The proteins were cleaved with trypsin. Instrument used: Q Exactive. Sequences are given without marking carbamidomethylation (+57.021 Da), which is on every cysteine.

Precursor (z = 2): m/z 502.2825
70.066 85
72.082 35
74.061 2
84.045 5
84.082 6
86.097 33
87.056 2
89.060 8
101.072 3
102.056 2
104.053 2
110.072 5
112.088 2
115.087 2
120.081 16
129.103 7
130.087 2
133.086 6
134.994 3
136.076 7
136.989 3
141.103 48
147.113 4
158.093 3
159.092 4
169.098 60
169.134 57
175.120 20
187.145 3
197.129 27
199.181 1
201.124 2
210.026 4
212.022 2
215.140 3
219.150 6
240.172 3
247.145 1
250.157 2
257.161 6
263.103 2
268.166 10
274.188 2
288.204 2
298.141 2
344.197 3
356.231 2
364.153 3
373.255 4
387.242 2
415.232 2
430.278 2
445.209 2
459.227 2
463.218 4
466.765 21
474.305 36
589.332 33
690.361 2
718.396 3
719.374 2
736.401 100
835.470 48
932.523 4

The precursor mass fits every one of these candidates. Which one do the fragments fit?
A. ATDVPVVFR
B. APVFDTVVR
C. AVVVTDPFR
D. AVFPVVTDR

B (APVFDTVVR).

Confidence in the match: 99%
Peak labels: 736.401 y6, 70.066 imm. P, 169.098 b2, 169.134 int(PV-CO), 835.470 y7, 141.103 a2, 474.305 y4, 72.082 imm. V, 589.332 y5, 197.129 int(PV), 466.765 y8 2+, 175.120 y1, 120.081 imm. F, 268.166 b3, 219.150 int(VF-CO), 257.161 y2-NH3, 463.218 int(VFDT), 932.523 y8, 373.255 y3, 344.197 int(PVF), 158.093 y1-NH3, 718.396 y6-H2O, 240.172 a3, 364.153 int(FDT), 274.188 y2, 74.061 imm. T, 387.242 a4, 459.227 int(PVFD), 112.088 imm. R-NH3, 201.124 int(TV), 263.103 int(FD), 250.157 b3-H2O, 356.231 y3-NH3, 719.374 y6-NH3, 415.232 b4, 247.145 int(VF)